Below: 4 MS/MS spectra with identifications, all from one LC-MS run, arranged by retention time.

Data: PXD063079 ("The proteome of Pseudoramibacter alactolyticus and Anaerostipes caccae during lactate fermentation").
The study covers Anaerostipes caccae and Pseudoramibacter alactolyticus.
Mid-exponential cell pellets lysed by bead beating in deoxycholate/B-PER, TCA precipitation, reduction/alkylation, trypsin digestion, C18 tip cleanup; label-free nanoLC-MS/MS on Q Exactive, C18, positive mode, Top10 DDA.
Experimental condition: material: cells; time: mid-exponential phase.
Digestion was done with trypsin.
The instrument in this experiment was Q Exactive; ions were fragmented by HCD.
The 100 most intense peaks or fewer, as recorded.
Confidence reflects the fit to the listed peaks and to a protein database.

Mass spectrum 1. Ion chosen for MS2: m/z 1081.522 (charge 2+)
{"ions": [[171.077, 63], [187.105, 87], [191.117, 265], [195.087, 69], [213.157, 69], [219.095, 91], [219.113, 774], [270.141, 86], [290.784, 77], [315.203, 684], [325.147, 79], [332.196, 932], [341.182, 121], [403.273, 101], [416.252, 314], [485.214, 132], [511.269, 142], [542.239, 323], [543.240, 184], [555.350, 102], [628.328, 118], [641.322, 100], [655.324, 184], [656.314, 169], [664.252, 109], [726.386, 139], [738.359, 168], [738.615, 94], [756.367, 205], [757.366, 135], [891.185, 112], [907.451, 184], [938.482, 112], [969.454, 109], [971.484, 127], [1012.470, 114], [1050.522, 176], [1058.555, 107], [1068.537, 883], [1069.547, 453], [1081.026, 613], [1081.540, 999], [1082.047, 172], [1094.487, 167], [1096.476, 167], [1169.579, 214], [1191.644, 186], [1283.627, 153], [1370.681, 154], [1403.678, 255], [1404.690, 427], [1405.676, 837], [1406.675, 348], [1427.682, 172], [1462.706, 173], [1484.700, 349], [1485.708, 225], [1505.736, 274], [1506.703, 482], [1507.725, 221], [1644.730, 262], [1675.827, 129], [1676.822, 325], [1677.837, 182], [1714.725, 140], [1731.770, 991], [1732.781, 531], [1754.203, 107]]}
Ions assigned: 191.117: a_2; 219.113: b_2; 315.203: y_3; 332.196: b_3; 416.252: y_4; 726.386: y_6; 971.484: y_9; 1050.522: y_10-H2O; 1068.537: y_10; 1069.547: y_10 iso1; 1094.487: b_11; 1169.579: y_11; 1283.627: y_12; 1427.682: y_14; 1484.700: y_15; 1485.708: y_15 iso1; 1644.730: y_16; 1714.725: y_17-NH3; 1731.770: y_17; 1732.781: y_17 iso1
First choice: AFLVSC[Carbamidomethyl]GGSNTPSGTFYTPAK (99%)
Modified residues: carbamidomethylation on C6; Elemental formula: C96H144N24O31S; Matched intensity: 45%; Cleavages seen: 13 of 20
Further peaks fit a co-eluting peptide: AFEHGITPIVC[Carbamidomethyl]C[Carbamidomethyl]GETLAQR, charge 2, m/z 1080.03; its peaks: 485.214: b_4; 542.239: b_5; 655.324: b_6; 756.367: b_7; 1403.678: y_12

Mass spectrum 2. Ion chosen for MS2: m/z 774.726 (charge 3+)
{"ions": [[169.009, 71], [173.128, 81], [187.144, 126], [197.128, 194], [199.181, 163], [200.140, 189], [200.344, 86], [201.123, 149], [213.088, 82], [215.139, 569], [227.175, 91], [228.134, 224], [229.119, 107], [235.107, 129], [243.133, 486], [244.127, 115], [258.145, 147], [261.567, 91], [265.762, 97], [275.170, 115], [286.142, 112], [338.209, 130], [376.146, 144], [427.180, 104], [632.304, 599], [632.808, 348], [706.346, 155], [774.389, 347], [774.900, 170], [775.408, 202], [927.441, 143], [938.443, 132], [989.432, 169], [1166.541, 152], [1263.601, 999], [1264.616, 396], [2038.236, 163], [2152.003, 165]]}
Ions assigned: 199.181: int(LI-CO); 201.123: int(LD-CO); 215.139: a_2; 227.175: int(LI); 229.119: int(LD); 235.107: int(SF); 243.133: b_2; 244.127: int(DK); 258.145: y_2-NH3; 275.170: y_2; 286.142: int(GLD); 338.209: b_3-H2O; 632.304: y_11^2+; 632.808: y_11^2+ iso1; 927.441: y_17^2+; 938.443: y_8; 1166.541: y_10; 1263.601: y_11
First choice: ELILGLDASFPPMGFTDKDQK (90%)
Modified residues: none; Elemental formula: C105H164N24O33S; Matched intensity: 59%; Cleavages seen: 6 of 20

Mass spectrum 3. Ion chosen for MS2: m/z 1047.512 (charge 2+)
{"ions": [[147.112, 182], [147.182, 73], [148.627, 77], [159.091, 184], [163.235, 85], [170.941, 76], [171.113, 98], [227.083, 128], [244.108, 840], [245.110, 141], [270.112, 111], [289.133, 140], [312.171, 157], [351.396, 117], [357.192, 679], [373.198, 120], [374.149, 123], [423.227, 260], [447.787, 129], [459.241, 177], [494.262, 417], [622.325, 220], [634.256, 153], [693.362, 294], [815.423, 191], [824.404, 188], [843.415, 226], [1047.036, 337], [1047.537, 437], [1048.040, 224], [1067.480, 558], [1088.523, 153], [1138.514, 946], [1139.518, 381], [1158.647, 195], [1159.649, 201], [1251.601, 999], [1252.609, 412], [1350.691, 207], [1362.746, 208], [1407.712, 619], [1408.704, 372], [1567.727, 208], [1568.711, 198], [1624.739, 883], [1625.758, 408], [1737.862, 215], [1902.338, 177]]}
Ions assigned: 147.112: y_1; 159.091: imm. W; 171.113: int(GI); 244.108: b_2; 245.110: b_2 iso1; 357.192: b_3; 374.149: int(GC[Carbamidomethyl]GV); 423.227: y_3; 494.262: y_4; 622.325: y_5; 693.362: y_6; 815.423: a_8; 824.404: y_7; 843.415: b_8; 1067.480: y_9; 1138.514: y_10; 1139.518: y_10 iso1; 1251.601: y_11; 1252.609: y_11 iso1; 1350.691: y_12; 1407.712: y_13; 1408.704: y_13 iso1; 1567.727: y_14; 1624.739: y_15; 1737.862: y_16
First choice: WGILGC[Carbamidomethyl]GVIANEMAQAFEK (99%)
Modified residues: carbamidomethylation on C6; Elemental formula: C93H144N24O27S2; Matched intensity: 71%; Cleavages seen: 15 of 18

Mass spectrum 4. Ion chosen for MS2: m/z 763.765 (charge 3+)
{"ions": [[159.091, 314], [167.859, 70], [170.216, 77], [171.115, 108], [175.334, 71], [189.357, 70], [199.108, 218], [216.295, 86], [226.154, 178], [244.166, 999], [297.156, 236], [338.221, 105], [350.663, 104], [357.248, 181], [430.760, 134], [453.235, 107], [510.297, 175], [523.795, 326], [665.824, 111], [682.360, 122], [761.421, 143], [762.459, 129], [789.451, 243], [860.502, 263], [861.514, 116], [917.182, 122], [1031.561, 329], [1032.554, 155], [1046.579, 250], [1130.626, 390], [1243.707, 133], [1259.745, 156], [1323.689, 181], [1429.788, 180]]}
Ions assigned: 159.091: imm. W; 171.115: a_2; 199.108: b_2; 226.154: y_2-H2O; 244.166: y_2; 297.156: int(PAQ); 357.248: y_3; 430.760: b_8^2+; 523.795: b_9^2+; 789.451: y_7; 860.502: b_8; 1031.561: y_9; 1046.579: b_9; 1130.626: y_10; 1243.707: y_11; 1429.788: y_12
First choice: TPAQVILHWLVQNEFGVIPK (90%)
Modified residues: none; Elemental formula: C109H169N27O27; Matched intensity: 68%; Cleavages seen: 8 of 19